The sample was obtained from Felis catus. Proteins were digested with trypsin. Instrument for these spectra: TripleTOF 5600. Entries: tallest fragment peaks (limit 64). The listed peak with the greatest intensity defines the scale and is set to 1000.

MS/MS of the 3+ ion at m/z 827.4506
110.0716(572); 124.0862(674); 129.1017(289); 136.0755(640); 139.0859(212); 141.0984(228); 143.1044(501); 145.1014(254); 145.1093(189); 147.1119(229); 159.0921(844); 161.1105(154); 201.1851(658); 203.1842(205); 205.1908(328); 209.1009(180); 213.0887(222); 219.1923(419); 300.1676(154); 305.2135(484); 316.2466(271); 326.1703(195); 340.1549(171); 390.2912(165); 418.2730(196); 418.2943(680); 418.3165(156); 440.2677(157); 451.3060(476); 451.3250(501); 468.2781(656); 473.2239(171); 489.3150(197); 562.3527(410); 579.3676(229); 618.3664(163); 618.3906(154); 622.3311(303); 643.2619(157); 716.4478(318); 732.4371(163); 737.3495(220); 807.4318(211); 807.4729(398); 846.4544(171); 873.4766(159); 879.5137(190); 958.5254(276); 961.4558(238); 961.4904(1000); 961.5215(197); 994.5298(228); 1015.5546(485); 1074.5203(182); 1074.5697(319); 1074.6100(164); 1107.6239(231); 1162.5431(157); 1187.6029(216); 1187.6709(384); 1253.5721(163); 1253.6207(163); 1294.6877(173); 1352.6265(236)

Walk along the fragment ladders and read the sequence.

The precursor has m/z 827.4506 and charge 3+, which gives a neutral mass of 2479.330 Da.

In the y series, reading runs from the C-terminus and begins at water plus a proton (19.018):
y1 451.3250: +432.3072 = K(+304.21)
y2 579.3676: +128.0426 = Q
y? 994.5298: +415.1622 = unidentified residues
y? 1107.6239: +113.0941 = L/I
Delta (MH+ - last y): 1372.71 = unidentified residues

From a start of one proton (1.007), the b ions read from the N-terminal end:
b1 418.2943: +417.2870 = L/I with the terminal +304.21
b3 618.3664: +200.0721 = a gap (could be A + E, in either order)
b5 846.4544: +228.0880 = a gap (could be M + P, or N + N, in either order)
b6 961.4904: +115.0360 = D
b7 1074.5697: +113.0793 = L/I
b8 1187.6709: +113.1012 = L/I

Between the cleavages of b 1187.6709 and y 1107.6239, by the precursor mass: 186.05 = W

That gives [+304.2054]-L[200.0721 Da][228.0880 Da]DLLWL[415.1622 Da]QK[+304.2054]; these steps do not settle the rest. L stands for leucine or isoleucine, which have the same mass.

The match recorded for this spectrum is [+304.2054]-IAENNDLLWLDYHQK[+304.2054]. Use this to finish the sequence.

- AE: calculated 200.080, observed 200.0721
- NN: calculated 228.086, observed 228.0880
- DYH: calculated 415.149, observed 415.1622
Total: 2479.332 Da calculated, 2479.330 Da from the precursor.

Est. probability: 99%
Peaks accounted for:
y1: 451.3250
y2: 579.3676
y3: 716.4478
y4: 879.5137
y5: 994.5298
y6: 1107.6239
b1: 418.2943
b3: 618.3664
b5: 846.4544
b6: 961.4904
b7: 1074.5697
b8: 1187.6709
y2-NH3: 562.3527
H immonium: 110.0716
Y immonium: 136.0755
W immonium: 159.0921
whole tag: 305.2135